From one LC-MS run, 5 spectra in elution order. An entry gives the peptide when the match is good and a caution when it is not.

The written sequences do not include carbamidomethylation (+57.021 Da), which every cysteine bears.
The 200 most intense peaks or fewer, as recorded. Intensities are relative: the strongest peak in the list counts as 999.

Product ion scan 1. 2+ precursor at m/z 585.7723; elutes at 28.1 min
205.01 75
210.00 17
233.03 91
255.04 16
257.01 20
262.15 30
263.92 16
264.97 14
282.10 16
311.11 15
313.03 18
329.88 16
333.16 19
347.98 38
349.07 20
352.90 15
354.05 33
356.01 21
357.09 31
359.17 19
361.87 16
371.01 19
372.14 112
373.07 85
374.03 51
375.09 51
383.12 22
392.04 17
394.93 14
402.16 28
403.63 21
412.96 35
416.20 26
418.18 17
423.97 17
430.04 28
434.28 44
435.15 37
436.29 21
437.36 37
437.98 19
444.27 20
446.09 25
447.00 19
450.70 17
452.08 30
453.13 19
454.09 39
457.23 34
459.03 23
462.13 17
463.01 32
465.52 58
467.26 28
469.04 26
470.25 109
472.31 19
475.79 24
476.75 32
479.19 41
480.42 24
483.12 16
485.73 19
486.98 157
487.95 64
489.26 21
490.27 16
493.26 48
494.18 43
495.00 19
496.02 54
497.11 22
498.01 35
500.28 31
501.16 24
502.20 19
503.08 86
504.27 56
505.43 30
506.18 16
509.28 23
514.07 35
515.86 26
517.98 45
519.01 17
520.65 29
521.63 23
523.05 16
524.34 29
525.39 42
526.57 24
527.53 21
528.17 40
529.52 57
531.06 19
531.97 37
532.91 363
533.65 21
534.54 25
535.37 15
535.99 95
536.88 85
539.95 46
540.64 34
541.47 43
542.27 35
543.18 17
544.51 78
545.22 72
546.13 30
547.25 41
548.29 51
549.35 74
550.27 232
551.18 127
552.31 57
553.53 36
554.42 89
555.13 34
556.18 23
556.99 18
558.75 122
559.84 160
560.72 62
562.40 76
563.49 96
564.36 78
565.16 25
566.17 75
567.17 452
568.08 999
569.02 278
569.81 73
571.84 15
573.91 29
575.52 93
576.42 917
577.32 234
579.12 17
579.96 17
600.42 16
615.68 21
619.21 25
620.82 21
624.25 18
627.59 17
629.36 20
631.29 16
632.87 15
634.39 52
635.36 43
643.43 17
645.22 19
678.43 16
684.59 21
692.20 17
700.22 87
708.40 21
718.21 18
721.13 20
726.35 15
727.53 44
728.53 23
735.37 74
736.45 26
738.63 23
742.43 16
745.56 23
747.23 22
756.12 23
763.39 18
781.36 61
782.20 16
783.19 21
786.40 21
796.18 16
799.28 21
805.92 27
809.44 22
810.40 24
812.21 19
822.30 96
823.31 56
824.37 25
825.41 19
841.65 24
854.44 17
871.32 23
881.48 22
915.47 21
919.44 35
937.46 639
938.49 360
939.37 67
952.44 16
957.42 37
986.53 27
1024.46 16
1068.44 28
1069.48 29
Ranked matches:
1) TMDSTSLTADK isolated at M+1, 99%
Peak labels: y2 +DK at 262.15, y4 +TA at 434.28, y5 +L at 547.25, y7 +TS at 735.37, y8 +S at 822.30, y9 +D at 937.46, y10 +M at 1068.44, b2 +TM at 233.03, b3 +D at 347.98, b5 +ST at 535.99, a2 at 205.01, precursor-H2O++ at 576.42, y7 iso1 at 736.45, y8 iso1 at 823.31, y9 iso1 at 938.49

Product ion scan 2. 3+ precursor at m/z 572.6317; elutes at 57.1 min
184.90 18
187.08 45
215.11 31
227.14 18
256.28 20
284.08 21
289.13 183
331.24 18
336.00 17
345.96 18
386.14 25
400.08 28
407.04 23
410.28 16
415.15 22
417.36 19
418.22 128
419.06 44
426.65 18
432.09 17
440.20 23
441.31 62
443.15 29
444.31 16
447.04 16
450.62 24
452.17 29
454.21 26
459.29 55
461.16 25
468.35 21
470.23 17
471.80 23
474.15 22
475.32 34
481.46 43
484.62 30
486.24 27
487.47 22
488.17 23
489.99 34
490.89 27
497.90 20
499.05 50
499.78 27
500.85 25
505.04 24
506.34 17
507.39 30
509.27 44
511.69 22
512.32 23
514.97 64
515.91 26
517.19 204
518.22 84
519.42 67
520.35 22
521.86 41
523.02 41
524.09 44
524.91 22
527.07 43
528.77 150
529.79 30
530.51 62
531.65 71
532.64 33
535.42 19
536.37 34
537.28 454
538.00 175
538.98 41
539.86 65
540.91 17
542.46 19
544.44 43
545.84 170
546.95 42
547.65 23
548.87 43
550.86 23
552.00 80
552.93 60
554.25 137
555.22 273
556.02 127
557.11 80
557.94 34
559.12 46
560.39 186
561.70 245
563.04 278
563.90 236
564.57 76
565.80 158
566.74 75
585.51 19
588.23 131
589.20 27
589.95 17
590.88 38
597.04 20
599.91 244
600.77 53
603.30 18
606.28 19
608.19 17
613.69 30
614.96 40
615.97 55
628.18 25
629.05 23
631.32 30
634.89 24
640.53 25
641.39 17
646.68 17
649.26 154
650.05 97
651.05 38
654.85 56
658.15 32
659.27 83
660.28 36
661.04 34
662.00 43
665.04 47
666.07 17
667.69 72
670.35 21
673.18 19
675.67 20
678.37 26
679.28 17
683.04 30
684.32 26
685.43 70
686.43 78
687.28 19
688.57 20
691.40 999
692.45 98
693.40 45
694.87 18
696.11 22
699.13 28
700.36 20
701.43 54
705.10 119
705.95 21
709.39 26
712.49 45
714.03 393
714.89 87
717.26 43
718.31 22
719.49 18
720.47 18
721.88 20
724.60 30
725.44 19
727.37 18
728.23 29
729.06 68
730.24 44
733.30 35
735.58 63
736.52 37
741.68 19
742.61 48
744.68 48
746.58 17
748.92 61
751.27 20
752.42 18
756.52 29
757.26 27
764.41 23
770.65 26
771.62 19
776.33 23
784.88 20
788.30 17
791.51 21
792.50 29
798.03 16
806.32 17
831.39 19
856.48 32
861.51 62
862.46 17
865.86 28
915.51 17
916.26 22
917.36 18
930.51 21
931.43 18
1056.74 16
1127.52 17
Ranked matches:
1) KLESLPADMAAAVEGGR isolated at M+1, 99%
Peak labels: y3 +GGR at 289.13, y4 +E at 418.22, y5 +V at 517.19, y6 +A at 588.23, y7 +A at 659.27, b10++ at 528.77, b12++ +AA at 599.91, b13++ +V at 649.26, b14++ +E at 714.03, b5-NH3 at 554.25, b11-H2O++ at 555.22, b14-H2O++ at 705.10, y4 iso1 at 419.06, y5 iso1 at 518.22, y6 iso1 at 589.20, y7 iso1 at 660.28

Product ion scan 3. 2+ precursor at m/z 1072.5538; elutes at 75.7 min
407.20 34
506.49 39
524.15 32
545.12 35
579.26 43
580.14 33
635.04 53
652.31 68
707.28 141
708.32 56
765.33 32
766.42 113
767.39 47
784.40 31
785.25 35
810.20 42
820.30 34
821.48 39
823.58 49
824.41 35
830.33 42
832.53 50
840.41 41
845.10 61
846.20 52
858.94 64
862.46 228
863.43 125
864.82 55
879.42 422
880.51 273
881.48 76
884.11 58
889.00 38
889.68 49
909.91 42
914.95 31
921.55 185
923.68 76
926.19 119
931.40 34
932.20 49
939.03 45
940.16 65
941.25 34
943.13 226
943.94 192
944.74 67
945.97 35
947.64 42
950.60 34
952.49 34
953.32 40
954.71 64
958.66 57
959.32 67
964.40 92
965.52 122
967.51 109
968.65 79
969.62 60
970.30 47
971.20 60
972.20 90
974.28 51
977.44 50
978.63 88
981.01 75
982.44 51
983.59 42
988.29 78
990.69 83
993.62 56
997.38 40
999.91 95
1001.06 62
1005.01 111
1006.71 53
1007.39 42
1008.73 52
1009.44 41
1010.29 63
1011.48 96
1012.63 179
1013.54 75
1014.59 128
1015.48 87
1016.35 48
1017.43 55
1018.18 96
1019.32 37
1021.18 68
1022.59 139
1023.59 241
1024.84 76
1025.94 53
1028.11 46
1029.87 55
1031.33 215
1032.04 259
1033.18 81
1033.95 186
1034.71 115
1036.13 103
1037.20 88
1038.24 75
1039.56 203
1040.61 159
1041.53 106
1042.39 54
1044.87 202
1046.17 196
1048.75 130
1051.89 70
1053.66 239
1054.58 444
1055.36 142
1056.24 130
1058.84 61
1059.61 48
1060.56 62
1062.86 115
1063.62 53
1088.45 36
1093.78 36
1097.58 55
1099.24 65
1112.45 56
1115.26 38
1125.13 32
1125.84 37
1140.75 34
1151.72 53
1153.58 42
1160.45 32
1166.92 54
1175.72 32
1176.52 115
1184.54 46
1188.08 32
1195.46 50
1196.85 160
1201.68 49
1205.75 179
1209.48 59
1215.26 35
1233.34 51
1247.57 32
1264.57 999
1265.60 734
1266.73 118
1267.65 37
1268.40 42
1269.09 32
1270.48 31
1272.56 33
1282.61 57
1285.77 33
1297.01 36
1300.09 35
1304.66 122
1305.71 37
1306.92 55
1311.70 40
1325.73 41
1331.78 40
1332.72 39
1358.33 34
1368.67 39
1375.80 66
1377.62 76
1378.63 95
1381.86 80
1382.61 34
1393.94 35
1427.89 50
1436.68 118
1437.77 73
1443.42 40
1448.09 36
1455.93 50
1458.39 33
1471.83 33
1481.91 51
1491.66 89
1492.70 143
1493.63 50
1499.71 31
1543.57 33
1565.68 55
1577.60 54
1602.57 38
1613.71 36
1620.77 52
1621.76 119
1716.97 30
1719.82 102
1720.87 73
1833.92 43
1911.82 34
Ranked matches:
1) NPVLVENLPAEFIQTTDSR isolated at M+1, 55%
2) NPVLVENLPAEFIQ(+0.98)TTDSR, 10%
3) NPVLVEN(+0.98)LPAEFIQTTDSR, 5%
Deamidation and a 13C precursor both add about 1 Da.
Peak labels, taking the likeliest candidate: y5 at 579.26, y6 +Q at 707.28, y7 +I at 820.30, y8 +F at 967.51, y11 +PAE at 1264.57, y12 +L at 1377.62, y13 +N at 1491.66, y14 +E at 1620.77, y15 +V at 1719.82, b6 at 652.31, b7 +N at 766.42, b8 +L at 879.42, b11 +PAE at 1176.52, b13 +FI at 1436.68, b4-NH3 at 407.20, b8-NH3 at 862.46, precursor-H2O++ at 1062.86, y6 iso1 at 708.32, b7 iso1 at 767.39, b8-NH3 iso1 at 863.43, b8 iso1 at 880.51, y8 iso1 at 968.65, y11 iso1 at 1265.60, b13 iso1 at 1437.77, y15 iso1 at 1720.87

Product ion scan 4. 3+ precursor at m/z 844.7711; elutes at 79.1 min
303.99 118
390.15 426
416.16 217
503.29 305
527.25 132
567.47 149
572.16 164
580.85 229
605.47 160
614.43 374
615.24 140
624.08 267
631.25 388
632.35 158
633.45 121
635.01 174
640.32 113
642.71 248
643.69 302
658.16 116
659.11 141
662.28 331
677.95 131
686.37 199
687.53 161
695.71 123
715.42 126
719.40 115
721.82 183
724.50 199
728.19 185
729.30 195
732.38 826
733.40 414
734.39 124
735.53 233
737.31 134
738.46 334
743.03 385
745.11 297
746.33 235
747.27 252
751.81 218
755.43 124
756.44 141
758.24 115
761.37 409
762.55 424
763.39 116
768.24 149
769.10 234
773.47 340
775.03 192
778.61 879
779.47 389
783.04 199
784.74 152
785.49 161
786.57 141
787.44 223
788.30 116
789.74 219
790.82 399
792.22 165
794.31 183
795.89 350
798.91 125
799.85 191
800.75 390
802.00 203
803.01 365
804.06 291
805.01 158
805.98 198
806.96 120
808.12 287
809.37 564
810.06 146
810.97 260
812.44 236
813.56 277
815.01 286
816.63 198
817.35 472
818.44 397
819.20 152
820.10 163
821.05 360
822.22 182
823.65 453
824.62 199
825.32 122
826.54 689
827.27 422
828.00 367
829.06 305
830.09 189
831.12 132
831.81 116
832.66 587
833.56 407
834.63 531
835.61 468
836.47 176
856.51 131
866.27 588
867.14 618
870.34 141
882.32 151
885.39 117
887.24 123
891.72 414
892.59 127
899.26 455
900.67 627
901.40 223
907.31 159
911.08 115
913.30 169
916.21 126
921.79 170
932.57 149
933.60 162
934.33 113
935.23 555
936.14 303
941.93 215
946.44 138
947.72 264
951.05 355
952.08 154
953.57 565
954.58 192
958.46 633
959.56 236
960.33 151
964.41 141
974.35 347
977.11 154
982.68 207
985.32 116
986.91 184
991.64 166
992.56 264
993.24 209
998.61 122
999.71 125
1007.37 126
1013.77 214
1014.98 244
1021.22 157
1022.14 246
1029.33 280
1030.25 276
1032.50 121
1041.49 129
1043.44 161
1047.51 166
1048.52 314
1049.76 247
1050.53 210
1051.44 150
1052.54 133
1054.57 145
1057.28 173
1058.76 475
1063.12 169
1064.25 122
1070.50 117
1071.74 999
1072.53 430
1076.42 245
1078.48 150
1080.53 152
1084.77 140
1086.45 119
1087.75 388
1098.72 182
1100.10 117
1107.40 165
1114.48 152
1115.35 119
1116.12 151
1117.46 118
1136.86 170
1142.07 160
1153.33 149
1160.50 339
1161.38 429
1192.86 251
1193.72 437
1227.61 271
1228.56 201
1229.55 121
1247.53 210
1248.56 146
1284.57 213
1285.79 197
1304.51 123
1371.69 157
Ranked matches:
1) CAAIADSGTSLLSGPTAIITQINEK isolated at M+1, 99%
Peak labels: y3 +NEK at 390.15, y4 +I at 503.29, y5 +Q at 631.25, y6 +T at 732.38, y8 +II at 958.46, y11 +PTA at 1227.61, y12 +G at 1284.57, y13 +S at 1371.69, y13++ at 686.37, y14++ +L at 743.03, y21++ at 1058.76, b4 at 416.16, b10 at 934.33, b11 +L at 1047.51, b12 +L at 1160.50, b12++ at 580.85, b13 +S at 1247.53, b14 +G at 1304.51, b17++ +PTA at 787.44, b19++ +II at 900.67, b20++ +T at 951.05, b22++ +QI at 1071.74, y5 iso1 at 632.35, y6 iso1 at 733.40, y8 iso1 at 959.56, y11 iso1 at 1228.56, b13 iso1 at 1248.56

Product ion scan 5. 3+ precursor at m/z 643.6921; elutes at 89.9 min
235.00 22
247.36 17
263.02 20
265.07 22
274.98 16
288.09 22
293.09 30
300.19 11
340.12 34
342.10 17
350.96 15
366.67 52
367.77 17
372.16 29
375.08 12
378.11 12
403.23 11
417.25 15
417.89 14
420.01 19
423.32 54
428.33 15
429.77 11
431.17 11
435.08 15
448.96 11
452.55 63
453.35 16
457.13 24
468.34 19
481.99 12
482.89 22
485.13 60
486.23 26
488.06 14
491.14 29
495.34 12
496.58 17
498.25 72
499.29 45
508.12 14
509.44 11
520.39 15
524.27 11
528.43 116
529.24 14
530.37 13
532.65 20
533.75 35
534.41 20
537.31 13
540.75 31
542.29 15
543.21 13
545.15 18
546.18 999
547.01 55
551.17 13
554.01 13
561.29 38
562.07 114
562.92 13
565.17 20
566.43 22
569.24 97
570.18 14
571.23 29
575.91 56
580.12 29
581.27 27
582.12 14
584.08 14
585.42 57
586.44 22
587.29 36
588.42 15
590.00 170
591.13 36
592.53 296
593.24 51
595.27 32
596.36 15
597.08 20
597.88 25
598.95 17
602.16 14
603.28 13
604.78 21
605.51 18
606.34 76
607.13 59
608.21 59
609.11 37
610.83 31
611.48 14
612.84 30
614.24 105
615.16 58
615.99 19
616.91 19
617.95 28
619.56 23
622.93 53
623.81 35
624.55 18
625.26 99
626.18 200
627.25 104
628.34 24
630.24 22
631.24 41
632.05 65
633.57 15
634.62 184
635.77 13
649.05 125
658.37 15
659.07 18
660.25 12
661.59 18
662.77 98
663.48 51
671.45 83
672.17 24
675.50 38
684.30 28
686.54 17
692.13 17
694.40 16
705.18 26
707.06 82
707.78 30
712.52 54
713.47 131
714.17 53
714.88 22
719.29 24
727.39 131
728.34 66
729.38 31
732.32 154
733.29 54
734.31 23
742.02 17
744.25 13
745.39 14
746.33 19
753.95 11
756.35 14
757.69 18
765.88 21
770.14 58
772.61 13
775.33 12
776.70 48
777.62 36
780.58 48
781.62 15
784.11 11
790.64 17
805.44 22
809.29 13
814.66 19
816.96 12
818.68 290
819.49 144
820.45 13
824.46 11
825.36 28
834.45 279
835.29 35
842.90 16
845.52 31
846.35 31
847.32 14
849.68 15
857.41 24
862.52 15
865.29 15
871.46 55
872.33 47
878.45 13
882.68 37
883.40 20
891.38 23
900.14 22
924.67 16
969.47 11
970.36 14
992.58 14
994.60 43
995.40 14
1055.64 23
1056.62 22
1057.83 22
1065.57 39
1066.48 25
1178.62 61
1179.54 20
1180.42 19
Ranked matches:
1) EYPLELKPLLYAFGFK isolated at M+1, 99%
Peak labels: y4 at 498.25, y5 +A at 569.24, y6 +Y at 732.32, y9 +PLL at 1055.64, y9++ at 528.43, y10++ +K at 592.53, y11++ +L at 649.05, y12++ +E at 713.47, y14++ +PL at 818.68, y14+++ at 546.18, b2 +EY at 293.09, b5-H2O at 614.24, b6-H2O at 727.39, b10-H2O++ at 590.00, b11-H2O++ at 671.45, b12-H2O++ at 707.06, a2 at 265.07, y5 iso1 at 570.18, b6-H2O iso1 at 728.34, y6 iso1 at 733.29

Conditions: The digesting enzyme was trypsin. Spectra were acquired by CID fragmentation. MS2 resolution: low (0.5 m/z tolerance).